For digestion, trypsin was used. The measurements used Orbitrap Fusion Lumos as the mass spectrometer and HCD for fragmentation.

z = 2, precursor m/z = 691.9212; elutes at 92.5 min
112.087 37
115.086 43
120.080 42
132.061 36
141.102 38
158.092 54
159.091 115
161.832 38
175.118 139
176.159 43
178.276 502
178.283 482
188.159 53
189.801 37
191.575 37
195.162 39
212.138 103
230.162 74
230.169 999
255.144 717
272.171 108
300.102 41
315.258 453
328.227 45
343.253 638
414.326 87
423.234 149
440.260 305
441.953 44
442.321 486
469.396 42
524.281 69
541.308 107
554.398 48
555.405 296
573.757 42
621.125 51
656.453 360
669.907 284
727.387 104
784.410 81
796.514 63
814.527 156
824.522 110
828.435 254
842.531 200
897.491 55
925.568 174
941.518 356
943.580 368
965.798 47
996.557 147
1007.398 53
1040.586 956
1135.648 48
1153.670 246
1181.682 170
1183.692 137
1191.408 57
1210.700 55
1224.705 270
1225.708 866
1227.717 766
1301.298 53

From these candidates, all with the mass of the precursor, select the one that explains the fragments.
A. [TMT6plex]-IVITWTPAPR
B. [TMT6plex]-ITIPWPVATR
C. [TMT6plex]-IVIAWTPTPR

The answer is [TMT6plex]-IVITWTPAPR, option A.

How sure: 99%
Peaks accounted for: 230.17: intact tag, 1040.59: y(9), 255.14: y(2)-NH3, 343.25: b(1), 442.32: b(2), 315.26: a(1), 943.58: b(6), 656.45: b(4), 941.52: y(8), 440.26: y(4), 555.41: b(3), 828.44: y(7), 842.53: b(5), 925.57: b(6)-H2O, 423.23: y(4)-NH3, 175.12: y(1), 159.09: immonium W, 824.52: b(5)-H2O, 272.17: y(2), 541.31: y(5), 727.39: y(6), 414.33: a(2), 524.28: y(5)-NH3, 158.09: y(1)-NH3, 112.09: immonium R-NH3